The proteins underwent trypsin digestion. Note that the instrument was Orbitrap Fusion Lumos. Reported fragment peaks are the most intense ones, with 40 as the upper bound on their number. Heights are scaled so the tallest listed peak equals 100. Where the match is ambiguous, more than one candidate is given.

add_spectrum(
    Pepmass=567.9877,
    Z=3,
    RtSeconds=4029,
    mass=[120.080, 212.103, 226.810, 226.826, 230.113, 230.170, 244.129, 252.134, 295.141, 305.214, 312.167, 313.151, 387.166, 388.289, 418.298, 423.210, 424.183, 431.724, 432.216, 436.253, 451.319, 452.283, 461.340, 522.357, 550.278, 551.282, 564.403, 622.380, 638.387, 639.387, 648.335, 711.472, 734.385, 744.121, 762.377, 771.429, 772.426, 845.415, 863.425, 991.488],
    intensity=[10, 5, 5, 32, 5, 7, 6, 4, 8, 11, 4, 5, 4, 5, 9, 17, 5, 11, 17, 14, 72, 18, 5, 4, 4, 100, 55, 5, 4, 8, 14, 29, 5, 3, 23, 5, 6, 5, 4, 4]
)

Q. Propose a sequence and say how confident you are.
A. [TMTpro]-MDPNTQFLK[TMTpro] [99%]

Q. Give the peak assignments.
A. 120.08 (F immonium) | 212.10 (PN internal) | 230.11 (TQ internal) | 295.14 (PNT-18 internal) | 305.21 (intact tag) | 313.15 (PNT internal) | 436.25 (b1) | 451.32 (y1) | 551.28 (b2) | 564.40 (y2) | 648.34 (b3) | 711.47 (y3) | 734.39 (a4) | 762.38 (b4) | 845.42 (b5-18) | 863.43 (b5) | 991.49 (b6)

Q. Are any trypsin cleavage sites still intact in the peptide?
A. It has none.

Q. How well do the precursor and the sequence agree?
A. The error is -0.2 ppm, given a calculated m/z of 567.9878.

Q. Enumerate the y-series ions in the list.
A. y1, y2 and y3.